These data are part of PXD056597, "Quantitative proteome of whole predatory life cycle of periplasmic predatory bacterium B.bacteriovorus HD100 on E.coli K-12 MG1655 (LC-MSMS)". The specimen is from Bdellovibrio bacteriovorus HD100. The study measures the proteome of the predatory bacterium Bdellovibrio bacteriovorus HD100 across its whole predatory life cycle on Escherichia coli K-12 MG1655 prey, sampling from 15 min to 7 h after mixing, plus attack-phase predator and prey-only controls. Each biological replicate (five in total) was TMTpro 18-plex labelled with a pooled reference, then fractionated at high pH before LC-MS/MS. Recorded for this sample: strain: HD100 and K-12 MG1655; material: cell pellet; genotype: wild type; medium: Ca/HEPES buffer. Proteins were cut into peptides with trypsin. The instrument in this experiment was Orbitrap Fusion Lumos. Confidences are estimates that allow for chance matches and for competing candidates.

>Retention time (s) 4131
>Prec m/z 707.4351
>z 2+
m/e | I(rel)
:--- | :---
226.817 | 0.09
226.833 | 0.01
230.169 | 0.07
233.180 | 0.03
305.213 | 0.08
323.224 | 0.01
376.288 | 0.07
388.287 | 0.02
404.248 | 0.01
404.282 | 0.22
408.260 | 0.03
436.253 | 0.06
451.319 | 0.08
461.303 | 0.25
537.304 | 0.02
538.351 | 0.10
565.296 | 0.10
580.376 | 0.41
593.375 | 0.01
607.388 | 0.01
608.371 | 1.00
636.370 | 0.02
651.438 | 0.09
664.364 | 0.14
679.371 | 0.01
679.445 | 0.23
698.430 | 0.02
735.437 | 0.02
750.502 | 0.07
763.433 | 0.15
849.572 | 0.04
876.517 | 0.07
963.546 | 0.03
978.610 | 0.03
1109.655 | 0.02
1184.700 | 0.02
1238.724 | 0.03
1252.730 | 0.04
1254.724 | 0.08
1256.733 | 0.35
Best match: [TMTpro]-MEVVLSK[TMTpro]
Assignment confidence: near certain, 99%
Chemical formula: C51[13C]14H114N10[15N]4O17S
Calculated mass: 1412.8558 Da
Precursor error: -0.1 ppm
Explained intensity: 27%
Bond coverage: 6 of 6
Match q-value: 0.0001
Species: Bdellovibrio bacteriovorus
Measured neutral mass: 1412.856 Da
Order not fixed by the main ion series: none
Fragment assignments: 305.213 is intact tag, 408.260 is a1, 436.253 is b1, 451.319 is y1, 537.304 is a2, 538.351 is y2, 565.296 is b2, 636.370 is a3, 651.438 is y3, 664.364 is b3, 698.430 is p-H2O 2+, 735.437 is a4, 750.502 is y4, 763.433 is b4, 849.572 is y5, 876.517 is b5, 963.546 is b6, 978.610 is y6